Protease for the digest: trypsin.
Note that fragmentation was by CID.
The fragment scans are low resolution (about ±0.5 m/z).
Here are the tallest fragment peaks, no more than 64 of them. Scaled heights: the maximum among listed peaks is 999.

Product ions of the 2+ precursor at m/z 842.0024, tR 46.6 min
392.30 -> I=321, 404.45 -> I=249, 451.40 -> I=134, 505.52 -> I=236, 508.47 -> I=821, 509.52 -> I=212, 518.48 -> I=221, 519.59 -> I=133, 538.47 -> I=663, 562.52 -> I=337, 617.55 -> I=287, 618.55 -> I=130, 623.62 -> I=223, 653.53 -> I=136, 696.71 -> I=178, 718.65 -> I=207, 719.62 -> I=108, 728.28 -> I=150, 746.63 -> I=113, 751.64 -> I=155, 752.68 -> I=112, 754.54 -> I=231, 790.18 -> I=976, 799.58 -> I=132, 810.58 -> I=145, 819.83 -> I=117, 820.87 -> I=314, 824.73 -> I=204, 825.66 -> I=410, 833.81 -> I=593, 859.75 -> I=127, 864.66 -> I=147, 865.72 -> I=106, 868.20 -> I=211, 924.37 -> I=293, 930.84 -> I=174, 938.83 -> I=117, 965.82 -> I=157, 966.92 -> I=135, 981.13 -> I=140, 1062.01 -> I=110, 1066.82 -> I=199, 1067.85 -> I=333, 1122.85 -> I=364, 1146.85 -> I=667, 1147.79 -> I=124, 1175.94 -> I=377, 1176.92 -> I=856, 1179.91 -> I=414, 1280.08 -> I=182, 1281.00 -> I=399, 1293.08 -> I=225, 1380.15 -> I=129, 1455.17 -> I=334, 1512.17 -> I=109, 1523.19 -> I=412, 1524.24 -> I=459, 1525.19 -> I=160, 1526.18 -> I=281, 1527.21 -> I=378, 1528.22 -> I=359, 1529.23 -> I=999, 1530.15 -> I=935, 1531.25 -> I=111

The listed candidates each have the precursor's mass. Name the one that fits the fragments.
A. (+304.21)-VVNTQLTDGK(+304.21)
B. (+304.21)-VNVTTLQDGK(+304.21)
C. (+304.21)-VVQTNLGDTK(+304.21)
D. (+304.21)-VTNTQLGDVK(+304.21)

Option B. Matched b and y ions stand at 10 for A, 14 for B, 3 for C and 4 for D.

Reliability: secure, 99%
Annotation: 404.45 = b(1); 451.40 = y(1); 508.47 = y(2); 509.52 = y(2) isotope; 518.48 = b(2); 617.55 = b(3); 618.55 = b(3) isotope; 623.62 = y(3); 718.65 = b(4); 719.62 = b(4) isotope; 751.64 = y(4); 864.66 = y(5); 965.82 = y(6); 1066.82 = y(7); 1175.94 = b(8); 1280.08 = y(9)